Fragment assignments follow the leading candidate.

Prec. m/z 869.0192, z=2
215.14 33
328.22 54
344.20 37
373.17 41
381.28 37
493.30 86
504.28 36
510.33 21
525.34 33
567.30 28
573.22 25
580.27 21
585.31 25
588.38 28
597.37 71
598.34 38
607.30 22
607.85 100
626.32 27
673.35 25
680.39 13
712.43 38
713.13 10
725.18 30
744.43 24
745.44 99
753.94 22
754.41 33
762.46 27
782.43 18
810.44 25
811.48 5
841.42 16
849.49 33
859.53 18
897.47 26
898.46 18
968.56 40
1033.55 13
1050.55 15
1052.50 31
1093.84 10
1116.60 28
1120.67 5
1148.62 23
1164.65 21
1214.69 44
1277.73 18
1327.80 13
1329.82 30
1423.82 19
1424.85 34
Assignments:
- 510.33: y4
- 597.37: y5 +S
- 744.43: y6 +F
- 493.30: y8++ +QL
- 1423.82: y12
- 712.43: y12++
- 215.14: b2 +TL
- 968.56: y8-NH3
- 598.34: y10-H2O++
- 680.39: internal PLVEQL
Sequences that fit:
  TLVPLVEQLFSHLLK, probability 0.90
Molecular formula: C83H137N19O21
Calculated mass: 1736.0236 Da
Mass error: +0.1 ppm
Intensity explained: 24%
Bond coverage: 6 of 14
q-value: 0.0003
Protein match: Huntingtin (Htt, P42859)
Residues: 1113-1127
Taxon: Mus musculus

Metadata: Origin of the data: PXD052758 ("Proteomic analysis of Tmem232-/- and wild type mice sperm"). Organism of origin: Mus musculus. The sample: material: sperm from caudal epididymis; time: 8 weeks old; multiplexed genotypes: Tmem232 knockout and wild type. The digestion used trypsin. Instrument | timsTOF Pro. Charge deconvolution was applied to those fragments whose charge was readable.